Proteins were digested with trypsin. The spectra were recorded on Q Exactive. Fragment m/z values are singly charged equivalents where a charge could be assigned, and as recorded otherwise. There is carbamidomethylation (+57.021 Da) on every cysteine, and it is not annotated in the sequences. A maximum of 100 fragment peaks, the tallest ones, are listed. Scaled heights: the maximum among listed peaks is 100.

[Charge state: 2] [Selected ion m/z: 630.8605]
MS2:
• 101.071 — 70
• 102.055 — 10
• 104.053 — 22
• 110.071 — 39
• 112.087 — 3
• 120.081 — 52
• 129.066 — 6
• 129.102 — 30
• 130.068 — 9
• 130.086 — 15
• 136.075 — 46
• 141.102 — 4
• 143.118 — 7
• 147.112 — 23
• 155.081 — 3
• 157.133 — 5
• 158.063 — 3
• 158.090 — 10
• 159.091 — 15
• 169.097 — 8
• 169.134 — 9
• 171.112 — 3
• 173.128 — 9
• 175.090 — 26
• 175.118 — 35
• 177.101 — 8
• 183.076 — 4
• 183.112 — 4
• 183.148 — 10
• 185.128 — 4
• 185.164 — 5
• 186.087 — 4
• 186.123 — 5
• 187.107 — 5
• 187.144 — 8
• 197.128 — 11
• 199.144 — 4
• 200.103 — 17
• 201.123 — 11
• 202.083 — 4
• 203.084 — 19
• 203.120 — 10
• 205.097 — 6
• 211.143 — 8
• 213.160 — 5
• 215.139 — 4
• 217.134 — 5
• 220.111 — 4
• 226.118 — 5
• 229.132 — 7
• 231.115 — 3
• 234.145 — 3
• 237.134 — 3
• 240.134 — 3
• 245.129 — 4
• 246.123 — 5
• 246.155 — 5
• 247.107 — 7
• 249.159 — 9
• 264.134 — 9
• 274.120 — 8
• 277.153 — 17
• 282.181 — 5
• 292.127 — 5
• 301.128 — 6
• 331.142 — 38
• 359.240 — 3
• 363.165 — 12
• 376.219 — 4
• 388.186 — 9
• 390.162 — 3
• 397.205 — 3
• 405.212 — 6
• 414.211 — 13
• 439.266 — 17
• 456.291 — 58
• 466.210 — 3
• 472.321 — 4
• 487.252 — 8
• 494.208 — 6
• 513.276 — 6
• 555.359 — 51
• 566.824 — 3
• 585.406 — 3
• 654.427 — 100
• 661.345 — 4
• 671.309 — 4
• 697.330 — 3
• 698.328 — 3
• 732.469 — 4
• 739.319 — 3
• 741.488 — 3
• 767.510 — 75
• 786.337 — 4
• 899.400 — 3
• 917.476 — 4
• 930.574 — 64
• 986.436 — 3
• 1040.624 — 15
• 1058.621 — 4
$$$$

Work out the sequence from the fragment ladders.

The neutral mass is 1259.706 Da for the 2+ precursor at m/z 630.8605.

y ladder as read from the C-terminus, with water plus a proton (19.018) as the base:
y1 175.118: +156.100 = R
y2 246.155: +71.037 = A
y3 359.240: +113.085 = L/I
y4 456.291: +97.051 = P
y5 555.359: +99.068 = V
y6 654.427: +99.068 = V
y7 767.510: +113.083 = L/I
y8 930.574: +163.064 = Y
Subtract the last y ion from the whole peptide (MH+): 330.14 = a gap that this step does not resolve

With a proton (1.007) as the starting point, the b ladder from the N-terminus reads:
b2 203.084: +202.077 = a mass that would fit A + M, or D + S, or T + T
b3 331.142: +128.058 = Q
b4 494.208: +163.066 = Y

The steps fix [gap 202.077]QYLVVPLAR, where a mass stands for residues that they leave open. I and L are not distinguished.

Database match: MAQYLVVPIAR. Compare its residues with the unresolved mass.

- MA: calculated 202.078, observed 202.077
The peptide's calculated mass is 1259.706 Da.

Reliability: 99%
Ions assigned: 654.43 [y6], 767.51 [y7], 101.07 [imm Q], 930.57 [y8], 456.29 [y4], 555.36 [y5], 136.08 [imm Y], 331.14 [b3], 175.12 [y1], 175.09 [a2], 104.05 [imm M], 203.08 [b2], 200.10 [internal AQ], 439.27 [y4-17], 277.15 [internal YL], 363.17 [internal AQY], 197.13 [internal VP], 183.15 [internal PI-28], 158.09 [y1-17], 264.13 [internal QY-28], 249.16 [internal YL-28], 169.13 [internal VP-28], 211.14 [internal PI], 229.13 [y2-17], 405.21 [internal QYL], 494.21 [b4], 292.13 [internal QY], 185.16 [internal LV-28], 282.18 [internal PIA], 246.16 [y2], 213.16 [internal LV], 157.13 [internal IA-28], 376.22 [internal YLV], 199.14 [internal VV], 185.13 [internal IA], 359.24 [y3], 466.21 [a4], 112.09 [imm R-17]